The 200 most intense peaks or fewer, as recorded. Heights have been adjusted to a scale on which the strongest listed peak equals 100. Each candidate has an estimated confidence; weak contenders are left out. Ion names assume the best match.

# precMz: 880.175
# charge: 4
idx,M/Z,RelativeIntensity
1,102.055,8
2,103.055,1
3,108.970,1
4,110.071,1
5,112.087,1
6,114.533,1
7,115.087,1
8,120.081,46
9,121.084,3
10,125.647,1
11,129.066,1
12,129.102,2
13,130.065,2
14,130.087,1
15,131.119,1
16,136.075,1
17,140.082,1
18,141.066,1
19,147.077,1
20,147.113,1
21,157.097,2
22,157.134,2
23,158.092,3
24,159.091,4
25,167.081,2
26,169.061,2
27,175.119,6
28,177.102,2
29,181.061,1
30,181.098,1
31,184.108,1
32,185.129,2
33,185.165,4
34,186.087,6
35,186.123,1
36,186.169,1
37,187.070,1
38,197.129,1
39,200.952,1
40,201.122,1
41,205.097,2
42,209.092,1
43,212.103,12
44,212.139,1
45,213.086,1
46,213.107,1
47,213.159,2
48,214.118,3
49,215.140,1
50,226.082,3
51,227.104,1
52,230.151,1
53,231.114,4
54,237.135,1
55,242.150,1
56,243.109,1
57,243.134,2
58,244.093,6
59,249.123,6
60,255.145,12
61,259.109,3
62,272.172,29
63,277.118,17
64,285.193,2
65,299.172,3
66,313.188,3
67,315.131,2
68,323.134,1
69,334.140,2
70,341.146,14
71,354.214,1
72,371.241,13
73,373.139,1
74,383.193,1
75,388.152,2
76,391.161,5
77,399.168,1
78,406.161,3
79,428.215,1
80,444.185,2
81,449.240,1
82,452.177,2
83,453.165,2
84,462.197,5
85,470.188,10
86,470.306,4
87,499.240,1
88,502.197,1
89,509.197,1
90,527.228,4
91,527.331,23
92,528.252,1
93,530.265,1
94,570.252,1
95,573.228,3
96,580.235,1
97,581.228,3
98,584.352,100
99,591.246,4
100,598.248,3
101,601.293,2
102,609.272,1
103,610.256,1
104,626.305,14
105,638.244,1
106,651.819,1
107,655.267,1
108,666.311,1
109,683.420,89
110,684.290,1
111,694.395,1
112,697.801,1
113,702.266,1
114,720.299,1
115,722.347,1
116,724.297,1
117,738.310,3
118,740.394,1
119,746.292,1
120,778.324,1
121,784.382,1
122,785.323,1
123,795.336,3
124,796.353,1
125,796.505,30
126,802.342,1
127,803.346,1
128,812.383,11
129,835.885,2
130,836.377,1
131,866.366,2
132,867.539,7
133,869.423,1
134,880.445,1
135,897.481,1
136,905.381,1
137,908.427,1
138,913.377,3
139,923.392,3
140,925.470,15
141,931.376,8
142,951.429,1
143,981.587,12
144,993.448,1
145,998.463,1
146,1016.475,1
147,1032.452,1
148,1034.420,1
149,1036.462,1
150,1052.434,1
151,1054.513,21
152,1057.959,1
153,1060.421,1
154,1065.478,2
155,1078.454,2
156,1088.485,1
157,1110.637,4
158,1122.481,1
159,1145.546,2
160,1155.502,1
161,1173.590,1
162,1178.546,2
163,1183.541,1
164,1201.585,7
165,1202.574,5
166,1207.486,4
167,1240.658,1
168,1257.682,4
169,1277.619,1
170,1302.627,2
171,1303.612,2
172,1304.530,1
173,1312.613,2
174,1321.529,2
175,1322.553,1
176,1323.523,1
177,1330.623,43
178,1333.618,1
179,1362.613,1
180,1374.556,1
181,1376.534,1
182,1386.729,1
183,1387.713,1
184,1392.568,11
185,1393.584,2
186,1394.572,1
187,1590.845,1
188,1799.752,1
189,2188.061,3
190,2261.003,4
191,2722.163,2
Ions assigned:
m/z 102.055: immonium E
m/z 110.071: immonium H
m/z 112.087: immonium R-NH3
m/z 120.081: immonium F
m/z 121.084: immonium F M+1
m/z 129.066: GA internal
m/z 129.102: VG-CO internal
m/z 157.097: VG internal
m/z 157.134: AI-CO internal
m/z 158.092: a2
m/z 159.091: immonium W
m/z 169.061: b2-NH3
m/z 175.119: y1
m/z 177.102: FG-CO internal
m/z 184.108: PN-CO internal
m/z 185.129: AI internal
m/z 185.165: IV-CO internal
m/z 186.087: b2
m/z 186.123: y3++
m/z 186.169: IV-CO internal M+1
m/z 187.070: EG internal
m/z 197.129: VP internal
m/z 205.097: FG internal
m/z 209.092: EP-H2O internal
m/z 212.103: PN internal
m/z 213.107: PN internal M+1
m/z 213.159: IV internal
m/z 214.118: VGG internal
m/z 215.140: IE-CO internal
m/z 226.082: NE-H2O internal
m/z 227.104: EP internal
m/z 237.135: HV internal
m/z 243.134: IE internal
m/z 244.093: NE internal
m/z 249.123: EF-CO internal
m/z 255.145: y2-NH3
m/z 259.109: EF-H2O internal
m/z 272.172: y2
m/z 277.118: EF internal
m/z 299.172: NAI internal
m/z 313.188: VGGV internal
m/z 315.131: ENA internal
m/z 323.134: EPN-H2O internal
m/z 334.140: GFE internal
m/z 341.146: EPN internal
m/z 354.214: y3-NH3
m/z 371.241: y3
m/z 388.152: EFE-H2O internal
m/z 391.161: FEN internal
m/z 406.161: EFE internal
m/z 428.215: ENAI internal
m/z 462.197: FENA internal
m/z 470.188: EPNE internal
m/z 470.306: y4
m/z 527.331: y5
m/z 584.352: y6
m/z 598.248: PNEEGA internal
m/z 601.293: b10++
m/z 626.305: b6
m/z 683.420: y7
m/z 796.505: y8
m/z 812.383: b7
m/z 835.885: b14++
m/z 867.539: y9
m/z 925.470: b8
m/z 981.587: y10
m/z 1054.513: b9
m/z 1057.959: b19-NH3++
m/z 1110.637: y11
m/z 1122.481: b20-NH3++
m/z 1173.590: a10
m/z 1201.585: b10
m/z 1240.658: y12-NH3
m/z 1302.627: a11
m/z 1312.613: b11-H2O
m/z 1330.623: b11
m/z 1386.729: y13
m/z 2188.061: y21
m/z 2261.003: b20
m/z 2722.163: b24
Likeliest peptide: GQFGHVWIEFEPNEEGAGFEFENAIVGGVVPR - 99%
Theoretical neutral mass: 3516.6739 Da; Intensity explained: 81%; Observed mass: 3516.671 Da

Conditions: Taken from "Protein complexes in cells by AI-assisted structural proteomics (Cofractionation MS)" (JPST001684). The sample was prepared from Bacillus subtilis subsp. subtilis str. 168. Digested with trypsin. The instrument was Q Exactive.